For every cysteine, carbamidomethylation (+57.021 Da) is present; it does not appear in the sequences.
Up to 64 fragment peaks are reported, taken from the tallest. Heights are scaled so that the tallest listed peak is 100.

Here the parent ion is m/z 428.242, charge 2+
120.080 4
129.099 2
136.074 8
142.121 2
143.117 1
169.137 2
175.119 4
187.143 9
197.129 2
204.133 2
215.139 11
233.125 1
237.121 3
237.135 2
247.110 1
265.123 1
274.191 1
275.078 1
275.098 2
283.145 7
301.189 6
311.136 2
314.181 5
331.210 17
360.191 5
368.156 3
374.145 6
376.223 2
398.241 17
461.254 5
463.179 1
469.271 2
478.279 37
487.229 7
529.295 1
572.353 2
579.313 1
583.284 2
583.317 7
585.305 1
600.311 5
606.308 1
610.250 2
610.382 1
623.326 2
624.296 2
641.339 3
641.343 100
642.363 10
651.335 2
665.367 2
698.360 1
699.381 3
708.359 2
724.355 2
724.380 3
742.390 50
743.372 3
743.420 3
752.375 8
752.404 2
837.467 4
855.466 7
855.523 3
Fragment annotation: 175.119 = y1 +R, 274.191 = y2 +V, 331.210 = y3 +G, 478.279 = y4 +F, 641.339 = y5 +Y, 742.390 = y6 +T, 215.139 = b2 +LT, 314.181 = y3-NH3, 461.254 = y4-NH3, 724.380 = y6-H2O, 197.129 = b2-H2O, 360.191 = b3-H2O, 187.143 = a2, 120.080 = immonium F, 136.074 = immonium Y
Putative peptide: LTYFGVR
How sure: 0.99
PTMs: none; Elemental formula: C41H62N10O10; Calculated mass: 854.4650 Da; Share of listed intensity explained: 39%; Backbone bonds with an ion: 6 of 6; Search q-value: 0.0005; Precursor neutral mass: 854.469 Da

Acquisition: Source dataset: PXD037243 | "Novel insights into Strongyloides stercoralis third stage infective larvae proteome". This sample is of Strongyloides stercoralis origin. Enzymatic digestion was performed using trypsin. Note that the instrument was TripleTOF 5600.